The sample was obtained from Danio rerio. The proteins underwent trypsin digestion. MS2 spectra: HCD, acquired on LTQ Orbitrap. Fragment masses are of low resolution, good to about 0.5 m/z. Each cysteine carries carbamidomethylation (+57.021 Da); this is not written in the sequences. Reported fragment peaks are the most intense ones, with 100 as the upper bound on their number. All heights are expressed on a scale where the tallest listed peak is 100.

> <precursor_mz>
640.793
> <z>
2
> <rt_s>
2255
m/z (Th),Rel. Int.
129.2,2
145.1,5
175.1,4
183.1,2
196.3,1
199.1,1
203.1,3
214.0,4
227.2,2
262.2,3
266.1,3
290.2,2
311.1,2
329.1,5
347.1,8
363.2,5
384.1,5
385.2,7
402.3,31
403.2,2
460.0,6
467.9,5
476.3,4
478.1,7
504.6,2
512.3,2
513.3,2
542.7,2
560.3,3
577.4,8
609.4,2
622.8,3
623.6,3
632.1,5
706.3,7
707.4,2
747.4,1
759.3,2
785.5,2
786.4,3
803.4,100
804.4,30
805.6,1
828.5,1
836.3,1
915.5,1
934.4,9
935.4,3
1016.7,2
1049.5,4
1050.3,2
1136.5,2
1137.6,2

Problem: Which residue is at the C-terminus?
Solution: Residue: arginine (R).

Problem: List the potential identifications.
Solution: {"GSSDMPETITSR": "firm, 99%"}

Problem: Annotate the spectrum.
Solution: 803.4 -> y7 | 402.3 -> y7²⁺ | 804.4 -> y7 iso1 | 934.4 -> y8 | 347.1 -> b4 | 577.4 -> y5 | 478.1 -> b5 | 706.3 -> y6 | 467.9 -> y8²⁺ | 145.1 -> b2 | 363.2 -> y3 | 329.1 -> b4-H2O | 214.0 -> b3-H2O | 1049.5 -> y9 | 175.1 -> y1 | 476.3 -> y4 | 935.4 -> y8 iso1 | 560.3 -> y5-NH3 | 262.2 -> y2 | 786.4 -> y7-NH3 | 785.5 -> y7-H2O | 707.4 -> y6 iso1 | 1050.3 -> y9 iso1